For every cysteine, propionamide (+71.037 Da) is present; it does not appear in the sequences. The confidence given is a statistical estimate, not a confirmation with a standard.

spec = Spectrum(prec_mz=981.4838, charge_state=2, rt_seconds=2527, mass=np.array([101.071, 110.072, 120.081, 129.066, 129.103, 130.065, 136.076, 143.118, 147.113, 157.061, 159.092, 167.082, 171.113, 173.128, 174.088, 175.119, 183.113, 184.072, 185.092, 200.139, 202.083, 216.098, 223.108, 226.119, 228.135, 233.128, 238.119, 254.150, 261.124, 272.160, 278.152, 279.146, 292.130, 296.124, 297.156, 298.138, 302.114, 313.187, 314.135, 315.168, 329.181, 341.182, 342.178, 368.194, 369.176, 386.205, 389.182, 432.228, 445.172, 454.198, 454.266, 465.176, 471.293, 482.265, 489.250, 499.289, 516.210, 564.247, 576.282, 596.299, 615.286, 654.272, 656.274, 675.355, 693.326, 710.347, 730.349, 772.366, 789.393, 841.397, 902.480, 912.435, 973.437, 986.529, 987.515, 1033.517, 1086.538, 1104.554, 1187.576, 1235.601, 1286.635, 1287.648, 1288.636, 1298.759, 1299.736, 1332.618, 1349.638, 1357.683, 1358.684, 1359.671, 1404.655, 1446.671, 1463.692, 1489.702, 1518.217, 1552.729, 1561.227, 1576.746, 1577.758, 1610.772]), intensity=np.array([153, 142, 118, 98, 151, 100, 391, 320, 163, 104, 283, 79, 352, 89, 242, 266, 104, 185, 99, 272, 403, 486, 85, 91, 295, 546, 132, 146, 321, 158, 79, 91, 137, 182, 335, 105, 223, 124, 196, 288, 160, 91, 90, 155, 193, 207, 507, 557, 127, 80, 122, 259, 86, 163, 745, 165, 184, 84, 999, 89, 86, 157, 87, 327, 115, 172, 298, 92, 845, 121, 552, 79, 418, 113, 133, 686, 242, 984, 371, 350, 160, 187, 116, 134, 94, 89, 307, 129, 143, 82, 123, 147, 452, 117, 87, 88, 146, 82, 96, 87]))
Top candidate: GITNLNNMAMINVSGPGMK [0.99]
Modifications: none
Share of listed intensity explained: 52%
Bonds covered: 16 of 18
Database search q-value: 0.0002
Order taken from the database: G1-I2, P16-G17
Peak identities: 129.103 [y1-H2O]; 143.118 [a2]; 147.113 [y1]; 171.113 [b2]; 200.139 [NL-CO internal]; 216.098 [TN internal]; 228.135 [NL internal]; 254.150 [b3-H2O]; 261.124 [y2-NH3]; 272.160 [b3]; 278.152 [y2]; 329.181 [ITN internal]; 341.182 [VSGP internal]; 342.178 [NLN internal]; 368.194 [b4-H2O]; 369.176 [b4-NH3]; 386.205 [b4]; 432.228 [y4]; 471.293 [a5]; 482.265 [b5-NH3]; 489.250 [y5]; 499.289 [b5]; 576.282 [y6]; 596.299 [b6-NH3]; 675.355 [y7]; 710.347 [b7-NH3]; 772.366 [y8-NH3]; 789.393 [y8]; 902.480 [y9]; 1033.517 [y10]; 1086.538 [y11-H2O]; 1104.554 [y11]; 1235.601 [y12]; 1332.618 [y13-NH3]; 1349.638 [y13]; 1463.692 [y14]; 1610.772 [b16-NH3]

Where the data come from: The proteins underwent trypsin digestion. The measurements were made on Q Exactive.